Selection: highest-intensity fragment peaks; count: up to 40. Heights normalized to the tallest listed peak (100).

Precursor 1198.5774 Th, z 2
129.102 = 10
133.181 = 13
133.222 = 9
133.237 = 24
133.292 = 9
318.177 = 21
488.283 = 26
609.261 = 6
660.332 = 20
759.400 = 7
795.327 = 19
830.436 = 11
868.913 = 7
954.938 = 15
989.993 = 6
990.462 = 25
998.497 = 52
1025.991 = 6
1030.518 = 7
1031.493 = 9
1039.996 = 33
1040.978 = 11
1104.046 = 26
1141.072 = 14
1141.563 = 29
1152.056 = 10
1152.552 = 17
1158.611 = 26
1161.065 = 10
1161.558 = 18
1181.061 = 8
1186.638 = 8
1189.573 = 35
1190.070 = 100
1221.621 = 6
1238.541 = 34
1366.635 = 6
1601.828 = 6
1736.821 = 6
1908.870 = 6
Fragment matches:
y3 +KNG: 318.177
y5 +AV: 488.283
y7 +GD: 660.332
y8 +V: 759.400
y9 +A: 830.436
y11 +AE: 1030.518
y12 +K: 1158.611
y16: 1601.828
y20++: 998.497
y23++ +AVD: 1141.072
b6: 609.261
b8 +AD: 795.327
b12: 1238.541
b13 +K: 1366.635
b17: 1736.821
b17++: 868.913
b19 +GD: 1908.870
b19++: 954.938
b20++ +A: 990.462
b21++ +V: 1039.996
b22++ +K: 1104.046
b23++ +N: 1161.065
b23-H2O++: 1152.056
b23-NH3++: 1152.552
precursor-H2O++: 1189.573
precursor-NH3++: 1190.070
y23++ M+1: 1141.563
b23++ M+1: 1161.558
Candidate: DAVDHAADRTADKAEAVGDAVKNG, 99%
Precursor error: +1.6 ppm
Share of listed intensity explained: 83%
Backbone bonds with an ion: 14 of 23
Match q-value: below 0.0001
Protein's organism: Akkermansia muciniphila

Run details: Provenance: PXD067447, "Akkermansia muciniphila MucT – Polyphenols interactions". Biological source: Akkermansia muciniphila ATCC BAA-835. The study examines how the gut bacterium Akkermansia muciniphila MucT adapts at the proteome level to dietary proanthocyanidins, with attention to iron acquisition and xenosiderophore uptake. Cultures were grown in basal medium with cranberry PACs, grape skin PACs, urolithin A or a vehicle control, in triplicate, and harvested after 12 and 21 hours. Sample conditions: strain: MucT (ATCC BAA-835); material: cells; medium: basal medium; treatment: vehicle control; time: 12 h. The peptides come from proteins digested with trypsin. For these measurements the instrument was Orbitrap Exploris 480 and fragmentation was done by HCD.